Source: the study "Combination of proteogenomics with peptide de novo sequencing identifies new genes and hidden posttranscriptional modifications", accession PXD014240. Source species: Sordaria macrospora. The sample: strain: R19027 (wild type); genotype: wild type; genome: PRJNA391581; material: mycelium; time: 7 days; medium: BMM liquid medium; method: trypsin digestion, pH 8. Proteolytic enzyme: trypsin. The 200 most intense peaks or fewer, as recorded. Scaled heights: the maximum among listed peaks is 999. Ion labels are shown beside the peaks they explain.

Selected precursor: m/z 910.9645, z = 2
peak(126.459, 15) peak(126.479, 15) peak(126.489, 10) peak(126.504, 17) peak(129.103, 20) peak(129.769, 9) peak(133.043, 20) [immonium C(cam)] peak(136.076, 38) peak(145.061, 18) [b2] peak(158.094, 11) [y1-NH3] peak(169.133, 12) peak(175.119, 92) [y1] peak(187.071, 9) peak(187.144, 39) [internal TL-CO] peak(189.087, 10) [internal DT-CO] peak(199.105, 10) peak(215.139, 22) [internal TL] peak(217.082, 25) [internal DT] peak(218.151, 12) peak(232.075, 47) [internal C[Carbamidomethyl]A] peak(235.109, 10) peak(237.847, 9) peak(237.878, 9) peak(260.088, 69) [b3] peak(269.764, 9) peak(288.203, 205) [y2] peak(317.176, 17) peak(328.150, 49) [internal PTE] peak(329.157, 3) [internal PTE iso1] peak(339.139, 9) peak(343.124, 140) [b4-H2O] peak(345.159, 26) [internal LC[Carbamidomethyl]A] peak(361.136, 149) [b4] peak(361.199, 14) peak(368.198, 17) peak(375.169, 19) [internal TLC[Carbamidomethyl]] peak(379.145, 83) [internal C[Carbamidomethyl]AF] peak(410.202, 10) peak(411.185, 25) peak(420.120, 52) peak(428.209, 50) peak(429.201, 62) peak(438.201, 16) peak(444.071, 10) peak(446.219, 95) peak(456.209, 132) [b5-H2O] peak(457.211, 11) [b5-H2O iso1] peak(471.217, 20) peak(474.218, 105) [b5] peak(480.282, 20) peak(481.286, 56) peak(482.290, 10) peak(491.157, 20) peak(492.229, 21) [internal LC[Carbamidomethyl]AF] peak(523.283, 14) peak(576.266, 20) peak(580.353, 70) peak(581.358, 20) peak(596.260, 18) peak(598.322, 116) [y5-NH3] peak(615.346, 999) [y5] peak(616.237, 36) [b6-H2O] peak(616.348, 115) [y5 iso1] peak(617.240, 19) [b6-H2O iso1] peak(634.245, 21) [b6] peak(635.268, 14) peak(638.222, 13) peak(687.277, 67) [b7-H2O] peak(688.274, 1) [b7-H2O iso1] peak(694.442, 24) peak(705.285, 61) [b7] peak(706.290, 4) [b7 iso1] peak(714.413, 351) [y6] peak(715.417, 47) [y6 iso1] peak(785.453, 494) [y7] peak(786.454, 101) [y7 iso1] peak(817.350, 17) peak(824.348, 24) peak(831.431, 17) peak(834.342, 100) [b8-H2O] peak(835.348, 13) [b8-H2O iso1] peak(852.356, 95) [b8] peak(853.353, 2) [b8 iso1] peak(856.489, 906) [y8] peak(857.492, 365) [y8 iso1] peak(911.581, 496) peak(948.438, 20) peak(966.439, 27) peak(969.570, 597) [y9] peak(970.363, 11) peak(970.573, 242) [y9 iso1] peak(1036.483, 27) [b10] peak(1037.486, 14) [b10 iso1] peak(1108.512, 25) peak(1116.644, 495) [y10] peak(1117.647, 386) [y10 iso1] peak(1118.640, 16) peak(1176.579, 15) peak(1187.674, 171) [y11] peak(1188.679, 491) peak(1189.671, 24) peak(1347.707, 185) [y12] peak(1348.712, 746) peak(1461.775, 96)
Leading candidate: SGDTLC[Carbamidomethyl]AFIAAVPTEIR
Confidence: 0.99
Molecular formula: C79H129N21O26S; Precursor mass error: +0.3 ppm; Explained intensity: 71%; Backbone bonds with an ion: 13 of 16; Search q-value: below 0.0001; Protein's organism: Sordaria macrospora; Measured neutral mass: 1819.914 Da